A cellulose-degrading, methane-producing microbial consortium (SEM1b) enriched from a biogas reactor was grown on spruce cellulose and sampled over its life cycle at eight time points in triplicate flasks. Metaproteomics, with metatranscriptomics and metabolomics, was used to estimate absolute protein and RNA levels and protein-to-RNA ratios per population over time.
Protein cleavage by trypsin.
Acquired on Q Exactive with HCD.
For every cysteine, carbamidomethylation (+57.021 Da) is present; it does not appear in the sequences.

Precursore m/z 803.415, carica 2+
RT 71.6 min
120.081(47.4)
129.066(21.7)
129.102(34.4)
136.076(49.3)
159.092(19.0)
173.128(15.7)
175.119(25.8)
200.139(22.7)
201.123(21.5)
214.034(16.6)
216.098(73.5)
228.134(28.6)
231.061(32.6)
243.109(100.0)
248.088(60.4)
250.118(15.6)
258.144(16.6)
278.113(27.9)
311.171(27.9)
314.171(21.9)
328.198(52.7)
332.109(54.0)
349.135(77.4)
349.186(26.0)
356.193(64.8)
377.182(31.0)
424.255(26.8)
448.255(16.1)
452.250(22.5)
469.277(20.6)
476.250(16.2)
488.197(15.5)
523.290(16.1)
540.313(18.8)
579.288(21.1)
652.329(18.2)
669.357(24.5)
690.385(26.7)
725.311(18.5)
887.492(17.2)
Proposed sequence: GANILAEIVGYGVTND
Certainty: 0.99
PTMs: none | Chemical formula: C70H112N18O25 | Cleavages seen: 9 of 15 | Peptide ends: one end was not made by the enzyme
Ions assigned: 129.066 = b2, 136.076 = imm(Y), 173.128 = int(VT-28), 200.139 = int(NI-28), 201.123 = int(VT), 216.098 = int(TN), 228.134 = int(NI), 231.061 = y2-17, 243.109 = b3, 248.088 = y2, 258.144 = int(GVT), 278.113 = int(GYG), 314.171 = int(LAE), 328.198 = a4, 332.109 = y3-17, 349.135 = y3, 356.193 = b4, 377.182 = int(VGYG), 452.250 = b5-17, 469.277 = b5, 488.197 = y5-17, 523.290 = b6-17, 540.313 = b6, 652.329 = b7-17, 669.357 = b7, 725.311 = y7